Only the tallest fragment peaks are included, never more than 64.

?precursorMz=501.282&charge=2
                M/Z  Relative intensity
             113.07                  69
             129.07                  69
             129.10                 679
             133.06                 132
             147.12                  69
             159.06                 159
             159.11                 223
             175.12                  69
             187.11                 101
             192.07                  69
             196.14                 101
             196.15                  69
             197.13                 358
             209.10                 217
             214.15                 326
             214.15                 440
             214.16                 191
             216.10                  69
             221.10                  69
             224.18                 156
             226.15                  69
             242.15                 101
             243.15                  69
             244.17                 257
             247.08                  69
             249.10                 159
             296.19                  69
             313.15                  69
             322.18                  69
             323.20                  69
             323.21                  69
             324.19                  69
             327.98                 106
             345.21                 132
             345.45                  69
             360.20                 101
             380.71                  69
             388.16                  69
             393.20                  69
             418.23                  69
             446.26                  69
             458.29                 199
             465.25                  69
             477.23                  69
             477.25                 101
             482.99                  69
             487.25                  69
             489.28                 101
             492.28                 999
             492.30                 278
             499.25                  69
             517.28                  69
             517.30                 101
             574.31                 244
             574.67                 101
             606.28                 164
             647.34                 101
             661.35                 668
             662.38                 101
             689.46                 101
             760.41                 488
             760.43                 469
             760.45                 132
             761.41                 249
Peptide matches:
1. QIVSGATTPK (strong, 90%)
Explained intensity: 47%
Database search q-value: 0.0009
Observed mass: 1000.549 Da
Assigned peaks: 129.10 = y1-H2O, 147.12 = y1, 214.15 = a2, 216.10 = int SGA, 226.15 = y2-H2O, 242.15 = b2, 244.17 = y2, 322.18 = y7-H2O++, 323.21 = b3-H2O, 324.19 = b3-NH3, 345.21 = y3, 380.71 = y8++, 446.26 = y4, 492.28 = precursor-H2O++, 517.30 = y5, 574.31 = y6, 661.35 = y7, 760.41 = y8, 761.41 = y8 isotope

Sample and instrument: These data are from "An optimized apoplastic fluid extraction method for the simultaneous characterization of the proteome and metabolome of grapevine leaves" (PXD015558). organism=Vitis vinifera. The sample: material: leaf apoplastic fluid; extract: apoplastic proteins, methanol/ammonium acetate precipitated, in-gel trypsin digest. Enzymatic digestion was performed using trypsin. For these measurements the instrument was TripleTOF 6600.